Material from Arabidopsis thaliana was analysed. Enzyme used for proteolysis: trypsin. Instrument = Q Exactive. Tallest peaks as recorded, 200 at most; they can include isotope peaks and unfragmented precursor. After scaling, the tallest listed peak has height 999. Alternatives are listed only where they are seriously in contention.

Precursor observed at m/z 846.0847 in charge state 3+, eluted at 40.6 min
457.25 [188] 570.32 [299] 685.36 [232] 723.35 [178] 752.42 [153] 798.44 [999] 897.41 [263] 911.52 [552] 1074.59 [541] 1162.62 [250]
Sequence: VDGDGKPYVTDNSNYIIDLYFK
Confidence: 0.90
Chemical formula: C116H170N26O38
Precursor mass error: +6.0 ppm
Share of listed intensity explained: 77%
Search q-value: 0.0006
Precursor neutral mass: 2535.232 Da
Fragment annotation: 457.25 (y3); 570.32 (y4); 685.36 (y5); 798.44 (y6); 911.52 (y7); 1074.59 (y8)